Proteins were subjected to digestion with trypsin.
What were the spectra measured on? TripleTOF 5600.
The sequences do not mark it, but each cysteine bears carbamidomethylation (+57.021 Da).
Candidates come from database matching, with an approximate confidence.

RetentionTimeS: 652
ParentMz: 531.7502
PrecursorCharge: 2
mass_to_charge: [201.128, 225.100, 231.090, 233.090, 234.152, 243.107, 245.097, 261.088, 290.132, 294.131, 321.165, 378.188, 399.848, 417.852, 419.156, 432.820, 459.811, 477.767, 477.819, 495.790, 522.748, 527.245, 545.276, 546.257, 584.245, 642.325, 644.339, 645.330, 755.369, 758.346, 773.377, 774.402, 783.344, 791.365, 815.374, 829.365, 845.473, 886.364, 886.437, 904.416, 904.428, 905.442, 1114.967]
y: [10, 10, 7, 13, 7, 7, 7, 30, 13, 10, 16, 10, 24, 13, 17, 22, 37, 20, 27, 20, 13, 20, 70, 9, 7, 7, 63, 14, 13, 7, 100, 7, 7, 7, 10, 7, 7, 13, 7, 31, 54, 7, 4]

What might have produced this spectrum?
SAMEVSHSSK
Estimated probability: 99%
Runners-up: none

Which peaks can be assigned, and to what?
545.276 y5+ | 644.339 y6+ +V | 773.377 y7+ +E | 904.416 y8+ +M | 419.156 b4+ | 829.365 b8+ | 755.369 y7-H2O+ | 378.188 y7-H2O++ | 522.748 prec-H2O++ | 225.100 int. SH | 261.088 int. ME

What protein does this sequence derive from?
UDP-N-acetylhexosamine pyrophosphorylase (LOC110524574, A0A8C7PQ31), residues 53 to 62 (shared; other genes: 1).

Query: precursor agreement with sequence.
Using the theoretical m/z of 531.7479, one obtains an error of +4.4 ppm.

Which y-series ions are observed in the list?
y5, y6, y7 and y8.